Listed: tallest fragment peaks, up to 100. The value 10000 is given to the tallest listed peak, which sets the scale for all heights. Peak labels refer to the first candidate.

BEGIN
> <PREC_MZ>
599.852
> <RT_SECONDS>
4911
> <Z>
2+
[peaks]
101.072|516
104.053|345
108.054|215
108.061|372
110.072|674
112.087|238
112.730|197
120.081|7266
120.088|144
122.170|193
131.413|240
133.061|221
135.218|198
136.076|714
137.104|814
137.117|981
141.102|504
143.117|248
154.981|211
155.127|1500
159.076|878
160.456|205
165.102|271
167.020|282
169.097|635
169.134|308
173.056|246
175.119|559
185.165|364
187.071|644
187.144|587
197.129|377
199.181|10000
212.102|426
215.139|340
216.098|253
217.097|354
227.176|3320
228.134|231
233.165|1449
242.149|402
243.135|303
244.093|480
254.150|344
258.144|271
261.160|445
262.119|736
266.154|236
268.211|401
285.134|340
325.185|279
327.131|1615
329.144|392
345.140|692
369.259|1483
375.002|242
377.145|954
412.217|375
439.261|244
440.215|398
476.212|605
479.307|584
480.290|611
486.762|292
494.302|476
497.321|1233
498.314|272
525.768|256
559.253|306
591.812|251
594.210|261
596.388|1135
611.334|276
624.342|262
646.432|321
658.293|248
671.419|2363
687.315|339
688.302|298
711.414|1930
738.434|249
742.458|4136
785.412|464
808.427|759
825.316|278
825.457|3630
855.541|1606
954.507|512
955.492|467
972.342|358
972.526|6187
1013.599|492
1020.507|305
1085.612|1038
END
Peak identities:
  155.127 y1+ +K[Label:13C(6)15N(2)]
  268.211 y2+ +L
  369.259 y3+ +T
  497.321 y4+ +Q
  596.388 y5+ +V
  711.414 y6+ +D
  825.457 y7+ +N
  972.526 y8+ +F
  486.762 y8++
  1085.612 y9+ +L
  227.176 b2+ +LL
  137.117 y1-H2O+
  479.307 y4-H2O+
  480.290 y4-NH3+
  808.427 y7-NH3+
  954.507 y8-H2O+
  955.492 y8-NH3+
  199.181 a2+
  187.144 int. TL-CO
  197.129 int. TL-H2O
  215.139 int. TL
  228.134 int. VQ
  233.165 int. LF-CO
  261.160 int. LF
  262.119 int. FN
  329.144 int. NDV
  377.145 int. FND
  476.212 int. FNDV
  101.072 Q immonium
  120.081 F immonium
Candidate: LLFNDVQTLK[Label:13C(6)15N(2)], probability 99%
Modifications: a heavy SILAC label on K10 | Intensity explained: 62% | Cleavages seen: 9 of 9 | Species: Homo sapiens | Order not fixed by the main ion series: none

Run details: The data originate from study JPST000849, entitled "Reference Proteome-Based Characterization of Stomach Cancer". The sample was taken from Homo sapiens. Sample details: strain: SNU-1; material: cells; health: stomach cancer; fraction: fraction 7. Digested with trypsin. MS/MS on Q Exactive, fragmentation by HCD.